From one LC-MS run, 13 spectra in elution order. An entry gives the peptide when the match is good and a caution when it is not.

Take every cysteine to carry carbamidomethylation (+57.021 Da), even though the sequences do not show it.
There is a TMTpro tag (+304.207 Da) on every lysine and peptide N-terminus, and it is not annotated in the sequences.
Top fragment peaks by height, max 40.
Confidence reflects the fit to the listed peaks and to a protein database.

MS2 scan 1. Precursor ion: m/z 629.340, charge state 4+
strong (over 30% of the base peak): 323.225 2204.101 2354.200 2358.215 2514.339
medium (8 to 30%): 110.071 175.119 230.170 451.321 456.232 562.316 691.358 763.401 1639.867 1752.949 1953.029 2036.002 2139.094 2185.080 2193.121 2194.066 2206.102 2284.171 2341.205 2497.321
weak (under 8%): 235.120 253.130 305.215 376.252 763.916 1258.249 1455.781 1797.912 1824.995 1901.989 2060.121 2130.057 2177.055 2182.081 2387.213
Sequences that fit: no reliable match

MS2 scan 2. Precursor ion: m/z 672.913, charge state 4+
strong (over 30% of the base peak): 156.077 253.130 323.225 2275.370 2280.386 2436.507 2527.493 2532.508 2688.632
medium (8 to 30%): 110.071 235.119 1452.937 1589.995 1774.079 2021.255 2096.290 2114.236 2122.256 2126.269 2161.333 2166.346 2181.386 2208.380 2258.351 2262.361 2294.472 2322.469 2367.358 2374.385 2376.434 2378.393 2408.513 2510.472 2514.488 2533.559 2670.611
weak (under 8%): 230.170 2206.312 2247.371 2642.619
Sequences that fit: unidentified

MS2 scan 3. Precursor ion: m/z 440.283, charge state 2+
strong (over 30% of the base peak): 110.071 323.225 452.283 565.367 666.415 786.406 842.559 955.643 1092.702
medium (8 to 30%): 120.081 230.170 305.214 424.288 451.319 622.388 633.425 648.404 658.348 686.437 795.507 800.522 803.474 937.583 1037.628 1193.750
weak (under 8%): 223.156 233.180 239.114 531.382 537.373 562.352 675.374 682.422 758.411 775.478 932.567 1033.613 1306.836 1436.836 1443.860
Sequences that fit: no confident match

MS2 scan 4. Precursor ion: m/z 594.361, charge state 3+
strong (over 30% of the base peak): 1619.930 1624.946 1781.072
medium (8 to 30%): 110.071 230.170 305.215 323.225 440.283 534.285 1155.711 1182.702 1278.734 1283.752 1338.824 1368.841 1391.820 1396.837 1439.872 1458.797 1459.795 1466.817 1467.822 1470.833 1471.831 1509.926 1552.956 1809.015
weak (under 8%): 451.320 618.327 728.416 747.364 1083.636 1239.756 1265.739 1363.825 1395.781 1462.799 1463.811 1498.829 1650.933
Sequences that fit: no confident match

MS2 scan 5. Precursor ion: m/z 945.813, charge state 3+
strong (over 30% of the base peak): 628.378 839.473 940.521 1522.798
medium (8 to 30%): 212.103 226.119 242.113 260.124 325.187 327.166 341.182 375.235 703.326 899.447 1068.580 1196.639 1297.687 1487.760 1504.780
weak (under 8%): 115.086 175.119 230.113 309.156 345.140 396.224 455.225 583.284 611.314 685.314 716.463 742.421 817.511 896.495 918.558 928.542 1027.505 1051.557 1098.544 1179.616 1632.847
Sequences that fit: no peptide assigned

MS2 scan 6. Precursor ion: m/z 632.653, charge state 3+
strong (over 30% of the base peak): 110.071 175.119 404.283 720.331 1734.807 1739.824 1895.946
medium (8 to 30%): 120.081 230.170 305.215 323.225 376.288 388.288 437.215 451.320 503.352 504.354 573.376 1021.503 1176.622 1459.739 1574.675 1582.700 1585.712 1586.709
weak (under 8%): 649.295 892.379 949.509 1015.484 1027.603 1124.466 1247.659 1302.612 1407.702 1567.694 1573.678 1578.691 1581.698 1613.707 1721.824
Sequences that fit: no confident match

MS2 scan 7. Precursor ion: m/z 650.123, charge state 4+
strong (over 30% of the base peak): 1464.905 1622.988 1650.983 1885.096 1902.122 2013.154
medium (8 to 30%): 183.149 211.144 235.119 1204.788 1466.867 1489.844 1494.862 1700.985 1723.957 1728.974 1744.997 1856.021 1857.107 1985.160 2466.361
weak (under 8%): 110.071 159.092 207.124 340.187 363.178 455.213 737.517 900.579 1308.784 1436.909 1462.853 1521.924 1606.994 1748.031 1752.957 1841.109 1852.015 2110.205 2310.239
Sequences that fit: no reliable match

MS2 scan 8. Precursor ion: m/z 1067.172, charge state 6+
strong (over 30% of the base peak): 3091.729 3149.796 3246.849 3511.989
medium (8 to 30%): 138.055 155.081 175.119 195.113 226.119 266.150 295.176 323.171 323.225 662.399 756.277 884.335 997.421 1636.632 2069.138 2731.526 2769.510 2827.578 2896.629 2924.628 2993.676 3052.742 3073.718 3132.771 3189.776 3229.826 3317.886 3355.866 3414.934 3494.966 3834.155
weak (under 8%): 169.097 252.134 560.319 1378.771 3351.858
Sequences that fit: unidentified

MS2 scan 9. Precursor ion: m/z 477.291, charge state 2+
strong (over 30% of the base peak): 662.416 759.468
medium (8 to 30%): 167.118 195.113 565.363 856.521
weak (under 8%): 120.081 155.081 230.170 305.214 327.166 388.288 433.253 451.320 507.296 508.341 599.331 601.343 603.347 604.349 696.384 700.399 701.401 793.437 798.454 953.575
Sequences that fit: no confident match

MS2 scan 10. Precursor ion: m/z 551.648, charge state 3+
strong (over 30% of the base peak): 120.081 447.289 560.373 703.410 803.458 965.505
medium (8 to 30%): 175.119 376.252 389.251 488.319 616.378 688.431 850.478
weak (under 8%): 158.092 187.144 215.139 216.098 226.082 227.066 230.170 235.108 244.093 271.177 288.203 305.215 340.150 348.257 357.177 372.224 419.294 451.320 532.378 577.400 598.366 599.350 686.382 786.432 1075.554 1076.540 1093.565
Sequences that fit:
#1 AALQTAYVEVQR: 75%
#2 anything else: 25%
Fragment ions: 158.092 y(1)-NH3 | 175.119 y(1) | 235.108 int. AY | 305.215 cleaved tag | 348.257 a(1) | 357.177 int. EVQ | 376.252 b(1) | 419.294 a(2) | 447.289 b(2) | 532.378 a(3) | 560.373 b(3) | 688.431 b(4) | 965.505 y(8) | 1075.554 y(9)-H2O | 1076.540 y(9)-NH3 | 1093.565 y(9)

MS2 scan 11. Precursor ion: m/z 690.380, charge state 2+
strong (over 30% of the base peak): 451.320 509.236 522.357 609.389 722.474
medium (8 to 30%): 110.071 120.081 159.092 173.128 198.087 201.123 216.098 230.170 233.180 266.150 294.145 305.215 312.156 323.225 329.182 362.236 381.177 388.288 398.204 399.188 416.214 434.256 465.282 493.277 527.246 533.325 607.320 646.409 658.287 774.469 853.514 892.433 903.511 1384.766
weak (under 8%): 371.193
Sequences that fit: none found

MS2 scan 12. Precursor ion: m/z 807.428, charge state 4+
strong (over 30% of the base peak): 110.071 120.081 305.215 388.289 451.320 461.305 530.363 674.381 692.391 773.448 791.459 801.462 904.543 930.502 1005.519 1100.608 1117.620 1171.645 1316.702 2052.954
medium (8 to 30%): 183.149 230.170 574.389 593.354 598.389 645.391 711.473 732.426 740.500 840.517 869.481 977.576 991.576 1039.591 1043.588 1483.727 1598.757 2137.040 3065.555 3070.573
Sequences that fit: unknown
A peptide near this m/z would explain some peaks: AGSATVLSGSIAGLEGGSQLALR, 3+, precursor 807.12. Ions: 692.391 b(5) | 791.459 b(6) | 801.462 y(8) | 904.543 b(7) | 930.502 y(9) | 991.576 b(8) | 1043.588 y(10) | 1100.608 y(11) | 1171.645 y(12)

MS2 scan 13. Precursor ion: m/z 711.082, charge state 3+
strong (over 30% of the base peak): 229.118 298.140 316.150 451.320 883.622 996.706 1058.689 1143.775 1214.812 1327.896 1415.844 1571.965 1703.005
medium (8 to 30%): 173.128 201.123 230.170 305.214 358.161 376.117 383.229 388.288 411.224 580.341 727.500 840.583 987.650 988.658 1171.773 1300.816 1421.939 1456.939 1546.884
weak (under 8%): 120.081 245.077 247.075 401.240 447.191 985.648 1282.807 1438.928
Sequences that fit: unidentified

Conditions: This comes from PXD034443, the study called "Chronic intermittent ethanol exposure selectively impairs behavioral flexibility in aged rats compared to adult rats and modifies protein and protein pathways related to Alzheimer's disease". Sample source (organism): Rattus norvegicus. Experimental condition: material: hippocampus; time: young adult (8 weeks old at start); tmt mix: ethanol gavage and water gavage rats; fraction: 6. The protein sample was treated with trypsin for digestion. Instrument for these spectra: Q Exactive HF.